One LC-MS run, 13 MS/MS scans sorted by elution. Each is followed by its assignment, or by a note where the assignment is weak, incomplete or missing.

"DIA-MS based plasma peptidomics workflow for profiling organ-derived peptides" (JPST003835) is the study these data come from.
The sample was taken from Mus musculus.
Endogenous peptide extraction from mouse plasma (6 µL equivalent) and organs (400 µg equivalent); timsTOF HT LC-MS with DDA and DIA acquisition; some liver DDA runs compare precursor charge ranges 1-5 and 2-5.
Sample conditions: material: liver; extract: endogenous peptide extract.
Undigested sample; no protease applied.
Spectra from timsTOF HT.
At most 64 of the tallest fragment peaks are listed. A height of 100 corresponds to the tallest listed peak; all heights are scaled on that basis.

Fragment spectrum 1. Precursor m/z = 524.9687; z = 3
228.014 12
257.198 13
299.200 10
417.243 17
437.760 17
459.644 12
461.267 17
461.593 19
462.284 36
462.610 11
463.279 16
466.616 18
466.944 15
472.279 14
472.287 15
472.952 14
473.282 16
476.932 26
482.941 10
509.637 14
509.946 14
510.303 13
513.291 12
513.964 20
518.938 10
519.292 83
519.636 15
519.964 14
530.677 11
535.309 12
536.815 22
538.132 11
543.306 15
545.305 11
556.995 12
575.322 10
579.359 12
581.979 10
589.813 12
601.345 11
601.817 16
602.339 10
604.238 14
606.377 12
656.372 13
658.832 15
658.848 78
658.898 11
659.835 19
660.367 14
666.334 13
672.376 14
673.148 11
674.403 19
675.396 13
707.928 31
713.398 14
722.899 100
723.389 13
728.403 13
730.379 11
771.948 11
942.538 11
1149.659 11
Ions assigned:
ion	m/z
y5	575.322
y6	674.403
y9 2+	536.815
y10 2+	601.345
y11 2+	658.848
y12 2+	722.899
b2	257.198
b9 2+	535.309
y6-H2O	656.372
precursor-NH3 3+	519.292
Potential peptides: {"KKDELERVAKSNR": 0.99}
Modifications: none
Calculated monoisotopic mass: 1571.8744 Da
Share of listed intensity explained: 32%
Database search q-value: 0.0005
Species: Mus musculus

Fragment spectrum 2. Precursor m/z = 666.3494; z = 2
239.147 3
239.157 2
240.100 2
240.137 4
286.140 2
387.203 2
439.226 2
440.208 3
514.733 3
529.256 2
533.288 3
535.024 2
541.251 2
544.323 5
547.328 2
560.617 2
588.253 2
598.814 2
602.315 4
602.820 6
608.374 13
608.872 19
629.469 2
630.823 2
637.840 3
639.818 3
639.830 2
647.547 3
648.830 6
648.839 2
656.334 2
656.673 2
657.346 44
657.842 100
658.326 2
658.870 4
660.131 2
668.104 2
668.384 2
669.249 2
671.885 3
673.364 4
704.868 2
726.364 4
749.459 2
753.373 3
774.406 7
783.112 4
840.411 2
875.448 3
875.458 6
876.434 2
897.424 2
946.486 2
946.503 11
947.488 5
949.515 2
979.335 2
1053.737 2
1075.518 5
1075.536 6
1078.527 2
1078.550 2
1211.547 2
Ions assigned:
ion	m/z
y4	544.323
y5	673.364
y6	774.406
y7	875.458
y8	946.503
y9	1075.536
y10 2+	602.315
y5-NH3	656.334
b2-H2O	239.147
b2-NH3	240.137
b4-H2O	439.226
b4-NH3	440.208
b5-NH3	541.251
precursor-H2O 2+	657.346
precursor-NH3 2+	657.842
y10 2+ isotope	602.820
Potential peptides: {"QKEATTEQQLR": 0.99}
Modifications: none
Calculated monoisotopic mass: 1330.6841 Da
Share of listed intensity explained: 59%
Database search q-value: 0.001
Species: Mus musculus

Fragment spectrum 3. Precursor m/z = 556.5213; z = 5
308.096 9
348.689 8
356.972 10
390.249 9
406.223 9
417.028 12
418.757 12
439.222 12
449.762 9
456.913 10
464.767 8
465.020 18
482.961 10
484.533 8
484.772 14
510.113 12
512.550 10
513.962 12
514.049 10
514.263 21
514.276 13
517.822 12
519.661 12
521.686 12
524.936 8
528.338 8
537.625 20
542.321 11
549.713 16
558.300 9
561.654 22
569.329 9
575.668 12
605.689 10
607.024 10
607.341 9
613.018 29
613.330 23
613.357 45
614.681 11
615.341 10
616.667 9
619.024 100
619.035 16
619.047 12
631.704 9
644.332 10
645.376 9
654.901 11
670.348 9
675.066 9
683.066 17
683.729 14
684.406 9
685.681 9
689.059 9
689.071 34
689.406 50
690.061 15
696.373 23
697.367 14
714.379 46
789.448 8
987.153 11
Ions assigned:
ion	m/z
y9 2+	528.338
y16 3+	619.024
y18 3+	689.071
b4	514.263
b5	613.330
b6	714.379
b7 2+	406.223
b6-H2O	696.373
b6-H2O 2+	348.689
y18 3+ isotope	689.406
Potential peptides: {"RIEDVTPIPSDSTRRKGGRRGRRL": 0.90}
Modifications: none
Calculated monoisotopic mass: 2777.5597 Da
Share of listed intensity explained: 33%
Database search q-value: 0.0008
Species: Mus musculus

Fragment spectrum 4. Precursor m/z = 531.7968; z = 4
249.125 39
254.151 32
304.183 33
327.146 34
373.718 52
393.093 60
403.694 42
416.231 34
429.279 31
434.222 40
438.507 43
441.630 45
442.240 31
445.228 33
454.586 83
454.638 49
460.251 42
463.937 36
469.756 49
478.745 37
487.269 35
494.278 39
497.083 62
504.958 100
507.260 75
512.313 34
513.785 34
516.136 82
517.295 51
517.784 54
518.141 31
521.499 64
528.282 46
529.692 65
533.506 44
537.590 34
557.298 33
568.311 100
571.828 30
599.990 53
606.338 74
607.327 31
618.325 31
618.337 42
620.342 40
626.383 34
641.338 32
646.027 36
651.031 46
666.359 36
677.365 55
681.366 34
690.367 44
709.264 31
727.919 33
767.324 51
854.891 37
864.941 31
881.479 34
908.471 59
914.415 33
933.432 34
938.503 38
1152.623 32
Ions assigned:
ion	m/z
y7	881.479
y8	938.503
y8 2+	469.756
y10	1152.623
y11 2+	641.338
y12 3+	460.251
b2	304.183
b5	618.337
b6 2+	373.718
y9-H2O 2+	517.295
y9-NH3 2+	517.784
y10-NH3 2+	568.311
y12-NH3 2+	681.366
b9-H2O 2+	528.282
Potential peptides: {"RFEGKKPETLGSNTRLYK": 0.90}
Modifications: none
Calculated monoisotopic mass: 2123.1487 Da
Share of listed intensity explained: 22%
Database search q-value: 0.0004
Species: Mus musculus

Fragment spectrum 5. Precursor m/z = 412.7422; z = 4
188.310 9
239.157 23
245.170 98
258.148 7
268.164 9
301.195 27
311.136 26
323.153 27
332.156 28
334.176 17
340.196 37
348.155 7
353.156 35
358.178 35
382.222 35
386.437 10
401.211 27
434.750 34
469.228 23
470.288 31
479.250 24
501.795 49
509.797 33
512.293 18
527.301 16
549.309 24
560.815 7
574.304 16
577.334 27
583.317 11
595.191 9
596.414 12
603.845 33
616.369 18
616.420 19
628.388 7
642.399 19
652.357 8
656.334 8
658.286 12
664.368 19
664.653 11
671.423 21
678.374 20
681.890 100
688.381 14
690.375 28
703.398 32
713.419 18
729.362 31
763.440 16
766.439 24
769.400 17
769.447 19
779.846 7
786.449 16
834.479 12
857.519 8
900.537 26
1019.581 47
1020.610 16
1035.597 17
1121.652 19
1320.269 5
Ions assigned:
ion	m/z
y5	577.334
y6	664.368
y7	763.440
y7 2+	382.222
y8	834.479
y10	1019.581
y11 2+	560.815
y13 2+	681.890
b3-H2O	268.164
b9-NH3 2+	434.750
b11-H2O 2+	527.301
YLG internal	334.176
NKTG internal	401.211
Potential peptides: {"ATLNKTGKAVSYLGPK": 0.90}
Modifications: none
Calculated monoisotopic mass: 1646.9356 Da
Share of listed intensity explained: 25%
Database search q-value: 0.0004
Species: Mus musculus

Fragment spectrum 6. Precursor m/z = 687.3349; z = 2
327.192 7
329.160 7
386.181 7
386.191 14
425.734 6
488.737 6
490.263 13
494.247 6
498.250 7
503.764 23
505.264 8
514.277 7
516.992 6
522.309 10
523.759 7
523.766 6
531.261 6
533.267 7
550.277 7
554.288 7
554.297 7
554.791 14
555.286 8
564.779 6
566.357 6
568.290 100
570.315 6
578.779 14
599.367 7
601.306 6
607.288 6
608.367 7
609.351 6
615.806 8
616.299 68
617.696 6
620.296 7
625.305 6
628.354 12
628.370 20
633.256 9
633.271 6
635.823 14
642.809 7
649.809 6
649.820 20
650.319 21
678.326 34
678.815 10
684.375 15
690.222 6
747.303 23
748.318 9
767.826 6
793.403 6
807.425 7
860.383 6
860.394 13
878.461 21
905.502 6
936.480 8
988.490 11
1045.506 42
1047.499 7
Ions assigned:
ion	m/z
y6	633.256
y8	747.303
y9	860.394
y10	988.490
y11	1045.506
y12 2+	616.299
b3	329.160
b4	386.181
b5	514.277
b7	684.375
b9	878.461
b11 2+	503.764
b12 2+	568.290
b13 2+	649.820
y12-H2O 2+	607.288
y13-H2O 2+	642.809
b6-H2O	609.351
precursor-H2O 2+	678.326
precursor-NH3 2+	678.815
b13 2+ isotope	650.319
Potential peptides: {"AAWGKIGGHGAEYG": 0.99}
Modifications: none
Calculated monoisotopic mass: 1372.6524 Da
Share of listed intensity explained: 56%
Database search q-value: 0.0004

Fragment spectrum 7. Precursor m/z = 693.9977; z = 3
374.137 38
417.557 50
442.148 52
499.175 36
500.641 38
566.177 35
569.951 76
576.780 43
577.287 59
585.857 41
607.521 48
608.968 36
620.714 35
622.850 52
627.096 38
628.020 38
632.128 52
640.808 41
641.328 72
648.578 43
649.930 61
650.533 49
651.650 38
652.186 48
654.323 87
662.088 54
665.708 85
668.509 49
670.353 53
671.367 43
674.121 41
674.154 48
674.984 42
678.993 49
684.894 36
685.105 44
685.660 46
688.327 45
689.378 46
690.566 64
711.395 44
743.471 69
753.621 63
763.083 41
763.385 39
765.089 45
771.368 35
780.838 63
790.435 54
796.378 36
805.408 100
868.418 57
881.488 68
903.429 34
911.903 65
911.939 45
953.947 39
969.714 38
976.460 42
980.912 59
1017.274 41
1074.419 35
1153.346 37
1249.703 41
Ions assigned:
ion	m/z
y10 2+	640.808
y15 2+	911.939
y16 2+	976.460
y17 3+	674.984
y13-NH3 2+	796.378
y15-NH3 2+	903.429
precursor-NH3 3+	688.327
Potential peptides: {"GAEDVKEAEDEEEKNLFK": 0.60}

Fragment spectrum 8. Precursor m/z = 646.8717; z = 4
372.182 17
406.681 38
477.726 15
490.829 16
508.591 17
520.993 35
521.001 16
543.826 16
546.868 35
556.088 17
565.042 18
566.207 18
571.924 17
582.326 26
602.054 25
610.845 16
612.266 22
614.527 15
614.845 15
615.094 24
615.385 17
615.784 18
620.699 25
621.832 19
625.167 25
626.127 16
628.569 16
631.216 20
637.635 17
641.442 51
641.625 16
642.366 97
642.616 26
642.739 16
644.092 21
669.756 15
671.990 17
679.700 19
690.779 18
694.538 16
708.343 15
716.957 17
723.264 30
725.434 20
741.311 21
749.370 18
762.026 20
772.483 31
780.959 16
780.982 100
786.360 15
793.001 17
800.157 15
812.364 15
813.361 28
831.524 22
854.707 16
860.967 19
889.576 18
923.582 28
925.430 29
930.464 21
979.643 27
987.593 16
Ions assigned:
ion	m/z
y5	641.442
y8	979.643
y9 2+	546.868
y13 2+	780.982
y13 3+	520.993
y16 3+	615.385
y19 3+	725.434
b6	612.266
b7	741.311
b8	812.364
b8 2+	406.681
b9	925.430
y13-NH3 2+	772.483
precursor-H2O 4+	642.366
precursor-NH3 4+	642.616
PKQDL internal	582.326
Potential peptides: {"HSSVSNEALVPKQDLPQIKRPLK": 0.90}
Modifications: none
Calculated monoisotopic mass: 2583.4497 Da
Share of listed intensity explained: 40%
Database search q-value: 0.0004
Species: Mus musculus

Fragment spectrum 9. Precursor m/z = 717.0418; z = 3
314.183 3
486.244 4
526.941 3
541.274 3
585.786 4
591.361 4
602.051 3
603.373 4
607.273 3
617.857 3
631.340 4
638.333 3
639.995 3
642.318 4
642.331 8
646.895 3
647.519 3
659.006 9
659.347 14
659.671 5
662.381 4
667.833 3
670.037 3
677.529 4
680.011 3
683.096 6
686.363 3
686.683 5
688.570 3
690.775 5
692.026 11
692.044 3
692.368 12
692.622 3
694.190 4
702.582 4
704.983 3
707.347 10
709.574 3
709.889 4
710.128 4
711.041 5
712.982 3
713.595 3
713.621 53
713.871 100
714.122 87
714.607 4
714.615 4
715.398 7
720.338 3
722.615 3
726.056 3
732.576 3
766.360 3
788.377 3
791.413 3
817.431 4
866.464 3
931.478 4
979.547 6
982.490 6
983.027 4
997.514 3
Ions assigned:
ion	m/z
y8	866.464
y9	979.547
y18 2+	982.490
b3	314.183
b9 2+	486.244
b11 2+	585.786
b12 2+	642.331
b14 2+	788.377
b17 2+	931.478
precursor-H2O 3+	711.041
Potential peptides: {"GKQGTFHSQQALEYGTKLVG": 0.90}
Modifications: none
Calculated monoisotopic mass: 2148.0964 Da
Share of listed intensity explained: 9%
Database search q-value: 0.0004
Species: Mus musculus

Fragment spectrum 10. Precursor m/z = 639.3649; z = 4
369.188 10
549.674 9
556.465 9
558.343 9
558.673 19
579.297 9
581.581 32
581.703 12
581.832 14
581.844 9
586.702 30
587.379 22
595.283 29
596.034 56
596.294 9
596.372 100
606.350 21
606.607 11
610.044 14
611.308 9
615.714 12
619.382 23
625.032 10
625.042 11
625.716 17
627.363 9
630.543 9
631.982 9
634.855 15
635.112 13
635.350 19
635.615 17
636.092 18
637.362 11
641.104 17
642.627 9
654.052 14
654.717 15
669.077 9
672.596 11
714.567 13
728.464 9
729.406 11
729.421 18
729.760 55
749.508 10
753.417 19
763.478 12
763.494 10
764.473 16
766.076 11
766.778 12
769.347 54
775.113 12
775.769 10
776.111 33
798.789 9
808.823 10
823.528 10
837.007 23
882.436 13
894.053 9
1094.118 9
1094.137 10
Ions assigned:
ion	m/z
y3	369.188
y5	595.283
y7	769.347
y8	882.436
b14 2+	763.478
b15 2+	837.007
b15 3+	558.343
b16 3+	596.034
b17 3+	625.042
b18 3+	654.052
b20 3+	729.421
b21 3+	775.113
precursor-H2O 4+	634.855
precursor-NH3 4+	635.112
b16 3+ isotope	596.372
Potential peptides: {"AYVARLSARPKIKAFLSSPEHVN": 0.90}
Modifications: none
Calculated monoisotopic mass: 2553.4180 Da
Share of listed intensity explained: 35%
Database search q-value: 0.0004

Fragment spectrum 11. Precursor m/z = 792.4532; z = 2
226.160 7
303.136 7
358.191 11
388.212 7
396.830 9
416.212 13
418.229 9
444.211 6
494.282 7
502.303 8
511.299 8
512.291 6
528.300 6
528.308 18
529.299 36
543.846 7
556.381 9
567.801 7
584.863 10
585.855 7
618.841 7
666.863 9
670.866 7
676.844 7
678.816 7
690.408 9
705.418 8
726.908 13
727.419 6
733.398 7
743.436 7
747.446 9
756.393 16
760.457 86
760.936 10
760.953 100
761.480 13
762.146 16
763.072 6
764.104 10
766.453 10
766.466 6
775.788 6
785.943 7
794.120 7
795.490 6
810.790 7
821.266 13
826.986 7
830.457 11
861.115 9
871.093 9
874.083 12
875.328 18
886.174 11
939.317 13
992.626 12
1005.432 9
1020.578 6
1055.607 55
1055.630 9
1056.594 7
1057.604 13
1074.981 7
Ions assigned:
ion	m/z
y6	733.398
y7	830.457
y9	1055.607
y9 2+	528.308
y13 2+	705.418
b5	416.212
b6	529.299
b14 2+	726.908
precursor-CH4SO 2+	760.457
precursor-CH4SO 2+ isotope	760.953
Potential peptides: {"SSGALLPKPQM[Oxidation]RGLL": 0.90}
Modifications: oxidation on M11
Calculated monoisotopic mass: 1582.8865 Da
Share of listed intensity explained: 42%
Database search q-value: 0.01
Species: Mus musculus

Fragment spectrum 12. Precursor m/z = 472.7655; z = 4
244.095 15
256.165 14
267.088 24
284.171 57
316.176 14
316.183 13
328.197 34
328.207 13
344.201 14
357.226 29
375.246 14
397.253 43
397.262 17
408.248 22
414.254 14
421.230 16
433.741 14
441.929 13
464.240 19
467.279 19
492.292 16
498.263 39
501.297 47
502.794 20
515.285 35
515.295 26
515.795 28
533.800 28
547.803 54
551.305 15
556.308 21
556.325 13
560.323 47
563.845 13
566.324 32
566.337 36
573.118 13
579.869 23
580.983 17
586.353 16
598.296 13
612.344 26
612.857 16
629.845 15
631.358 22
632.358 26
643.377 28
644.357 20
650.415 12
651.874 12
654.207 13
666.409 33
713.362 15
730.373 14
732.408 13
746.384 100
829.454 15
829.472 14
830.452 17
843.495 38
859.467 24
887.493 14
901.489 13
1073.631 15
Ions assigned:
ion	m/z
y2	284.171
y3	397.253
y4	560.323
y5	631.358
y5 2+	316.183
y6	746.384
y7	859.467
b8	843.495
b9 2+	515.285
y7-H2O 2+	421.230
Potential peptides: {"SLKKSGELWLDAYLHK": 0.90}
Modifications: none
Calculated monoisotopic mass: 1887.0254 Da
Share of listed intensity explained: 27%
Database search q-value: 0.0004
Species: Mus musculus

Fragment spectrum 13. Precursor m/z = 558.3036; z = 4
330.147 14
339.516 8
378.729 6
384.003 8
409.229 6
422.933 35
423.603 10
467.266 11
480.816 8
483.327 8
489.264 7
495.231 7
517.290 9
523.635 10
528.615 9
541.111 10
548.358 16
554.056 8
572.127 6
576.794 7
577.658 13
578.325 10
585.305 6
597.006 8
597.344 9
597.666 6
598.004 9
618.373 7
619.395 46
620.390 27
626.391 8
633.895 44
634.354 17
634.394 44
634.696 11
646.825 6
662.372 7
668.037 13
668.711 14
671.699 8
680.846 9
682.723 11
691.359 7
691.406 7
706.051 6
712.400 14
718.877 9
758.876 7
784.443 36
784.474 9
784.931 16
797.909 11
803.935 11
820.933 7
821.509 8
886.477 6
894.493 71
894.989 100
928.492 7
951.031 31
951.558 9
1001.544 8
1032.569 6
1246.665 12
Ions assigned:
ion	m/z
y4	548.358
y5	619.395
y6 2+	378.729
y11 2+	633.895
y11 3+	422.933
y12 2+	691.406
y13 2+	784.443
y14 3+	577.658
y15 2+	894.493
y16 2+	951.031
y16 3+	634.354
y17 2+	1001.544
y17 3+	668.037
b3	330.147
b14-NH3 2+	797.909
precursor-NH3 4+	554.056
y11 2+ isotope	634.394
y15 2+ isotope	894.989
Potential peptides: {"PMTLGYWDIRGLAHAIRLF": 0.99}
Modifications: none
Calculated monoisotopic mass: 2229.1881 Da
Share of listed intensity explained: 56%
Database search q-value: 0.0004
Species: Mus musculus